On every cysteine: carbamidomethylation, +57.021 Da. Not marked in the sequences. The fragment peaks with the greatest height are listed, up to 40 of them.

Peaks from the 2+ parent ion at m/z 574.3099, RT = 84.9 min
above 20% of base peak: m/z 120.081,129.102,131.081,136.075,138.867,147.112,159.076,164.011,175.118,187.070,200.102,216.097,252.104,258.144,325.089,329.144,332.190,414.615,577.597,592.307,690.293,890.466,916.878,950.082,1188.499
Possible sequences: {"SAVANIPYGGAK": "90%"}
Molecular formula: C51H82N14O16 | Precursor mass error: +1.7 ppm | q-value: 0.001 | Organism: Physcomitrium patens | Precursor neutral mass: 1146.605 Da | Stretches of unproven order: S1-A2, A4-I6, P7-Y8, G9-A11
Peaks accounted for: 129.102: y1-H2O+, 131.081: a2+, 136.075: immonium Y, 147.112: y1+, 159.076: b2+, 258.144: b3+, 332.190: y4+, 592.307: y6+, 890.466: y9+

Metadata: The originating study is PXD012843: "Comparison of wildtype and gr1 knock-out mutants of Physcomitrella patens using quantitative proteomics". Sample: Physcomitrium patens. The sample: material: protonema; treatment: high light; time: 1 h; mixed genotypes: wild type background (plastid roGFP2 sensor line) and gr1 knockout. Digestion protease: trypsin. Spectra were acquired by HCD fragmentation; the instrument was Q Exactive.